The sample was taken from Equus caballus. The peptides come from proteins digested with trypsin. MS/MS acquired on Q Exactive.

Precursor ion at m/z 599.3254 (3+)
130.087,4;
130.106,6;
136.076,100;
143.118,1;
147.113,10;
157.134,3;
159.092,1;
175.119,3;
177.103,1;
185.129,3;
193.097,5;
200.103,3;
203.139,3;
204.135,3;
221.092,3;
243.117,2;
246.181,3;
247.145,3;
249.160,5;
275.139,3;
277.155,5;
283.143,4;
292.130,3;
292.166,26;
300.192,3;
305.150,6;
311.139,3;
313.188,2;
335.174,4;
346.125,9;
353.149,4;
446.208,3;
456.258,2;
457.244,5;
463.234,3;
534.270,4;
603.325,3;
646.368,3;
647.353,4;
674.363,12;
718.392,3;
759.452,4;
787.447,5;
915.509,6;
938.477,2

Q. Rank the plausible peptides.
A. RPYSVAIAGYALAQMGK 99%

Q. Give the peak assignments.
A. 130.087 (y1-NH3); 136.076 (imm. Y); 147.113 (y1); 157.134 (int(AI-CO)); 185.129 (int(AI)); 193.097 (int(GY-CO)); 200.103 (int(AQ)); 204.135 (y2); 221.092 (int(GY)); 292.130 (int(AGY)); 313.188 (int(LAQ)); 335.174 (y3); 446.208 (y4-NH3); 463.234 (y4); 534.270 (y5); 603.325 (b5); 646.368 (a6); 647.353 (y6); 674.363 (b6); 718.392 (y7); 759.452 (a7); 787.447 (b7); 915.509 (b9); 938.477 (y9)